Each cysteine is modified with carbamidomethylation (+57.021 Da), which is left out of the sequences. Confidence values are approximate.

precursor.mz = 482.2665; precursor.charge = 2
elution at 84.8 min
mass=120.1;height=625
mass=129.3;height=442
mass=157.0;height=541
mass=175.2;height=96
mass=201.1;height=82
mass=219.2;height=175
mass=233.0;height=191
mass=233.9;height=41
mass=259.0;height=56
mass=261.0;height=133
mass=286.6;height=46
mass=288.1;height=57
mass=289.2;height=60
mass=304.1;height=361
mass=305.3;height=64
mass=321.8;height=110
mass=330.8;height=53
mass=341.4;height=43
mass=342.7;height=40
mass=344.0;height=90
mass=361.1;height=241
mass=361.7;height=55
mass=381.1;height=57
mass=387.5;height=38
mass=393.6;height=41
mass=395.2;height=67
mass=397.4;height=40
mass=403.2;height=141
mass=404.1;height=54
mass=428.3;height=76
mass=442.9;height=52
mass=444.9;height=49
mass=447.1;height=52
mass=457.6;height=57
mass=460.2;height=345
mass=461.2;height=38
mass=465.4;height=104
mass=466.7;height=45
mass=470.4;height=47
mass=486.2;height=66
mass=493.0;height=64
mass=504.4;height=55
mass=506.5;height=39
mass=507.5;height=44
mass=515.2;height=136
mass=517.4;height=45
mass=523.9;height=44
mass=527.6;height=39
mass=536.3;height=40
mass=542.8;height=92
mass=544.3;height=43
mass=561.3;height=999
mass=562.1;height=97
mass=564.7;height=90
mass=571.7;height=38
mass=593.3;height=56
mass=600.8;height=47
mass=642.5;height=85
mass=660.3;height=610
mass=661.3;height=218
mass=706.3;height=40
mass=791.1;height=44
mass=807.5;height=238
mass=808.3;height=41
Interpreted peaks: 175.2 is y_1 | 361.1 is y_3 | 460.2 is y_4 | 561.3 is y_5 | 660.3 is y_6 | 807.5 is y_7 | 157.0 is b_1 | 403.2 is b_3 | 504.4 is b_4 | 544.3 is y_5-NH3 | 321.8 is y_6-H2O^2+ | 486.2 is b_4-H2O | 129.3 is a_1 | 304.1 is y_2 or b_2 | 120.1 is Imm-F | 404.1 is b_3 isotope | 461.2 is y_4 isotope | 562.1 is y_5 isotope | 661.3 is y_6 isotope | 808.3 is y_7 isotope
ID: [+43.0058]-LFVTVGER
Conf.: good
PTMs: carbamylation on the N-terminus; Molecular formula: C43H70N12O13; Calculated monoisotopic mass: 962.5185 Da; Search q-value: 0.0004; Stretches of unproven order: G6-E7

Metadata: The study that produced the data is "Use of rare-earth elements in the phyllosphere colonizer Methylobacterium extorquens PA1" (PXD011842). The sample was obtained from Methylorubrum extorquens PA1. Sample details: strain: PA1; material: bacterial cells. Cleaved with trypsin. The instrument was Orbitrap Fusion, and the fragmentation method was HCD. MS2 resolution: low (0.5 m/z tolerance).